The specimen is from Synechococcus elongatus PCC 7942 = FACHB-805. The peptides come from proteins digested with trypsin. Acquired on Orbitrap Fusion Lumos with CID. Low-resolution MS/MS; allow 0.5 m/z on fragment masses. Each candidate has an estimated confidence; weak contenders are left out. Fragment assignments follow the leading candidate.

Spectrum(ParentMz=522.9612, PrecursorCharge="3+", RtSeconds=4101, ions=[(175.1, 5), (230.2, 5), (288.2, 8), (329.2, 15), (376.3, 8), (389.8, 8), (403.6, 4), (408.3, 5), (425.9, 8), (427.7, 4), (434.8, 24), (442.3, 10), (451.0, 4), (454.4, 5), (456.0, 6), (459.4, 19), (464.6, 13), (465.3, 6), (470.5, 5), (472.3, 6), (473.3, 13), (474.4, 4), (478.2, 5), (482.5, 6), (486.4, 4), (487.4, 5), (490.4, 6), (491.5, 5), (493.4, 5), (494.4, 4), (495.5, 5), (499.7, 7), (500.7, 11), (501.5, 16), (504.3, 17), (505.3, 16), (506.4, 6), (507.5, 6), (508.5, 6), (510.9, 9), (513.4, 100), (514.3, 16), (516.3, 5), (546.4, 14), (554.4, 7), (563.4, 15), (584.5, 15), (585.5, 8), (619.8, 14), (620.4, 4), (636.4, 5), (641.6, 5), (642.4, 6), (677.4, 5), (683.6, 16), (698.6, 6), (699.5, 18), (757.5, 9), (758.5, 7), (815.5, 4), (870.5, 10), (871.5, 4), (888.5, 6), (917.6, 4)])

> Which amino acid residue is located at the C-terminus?
R, that is, arginine.

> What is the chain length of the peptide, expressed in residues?
The peptide has 13 residues.

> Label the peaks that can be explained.
329.2 [y3], 434.8 [y8^2+], 442.3 [y4], 473.3 [a3], 501.5 [b3], 513.4 [y5], 514.3 [y5 iso1], 563.4 [b9^2+], 619.8 [b10^2+], 642.4 [y6], 699.5 [b5]

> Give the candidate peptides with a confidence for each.
(tmt)-TGLPTPEEALPGR
Assignment confidence: 99%

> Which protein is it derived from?
Peptide methionine sulfoxide reductase MsrA (msrA, Q31LV2), residues 9 to 21; it is shared, with other genes numbering 1.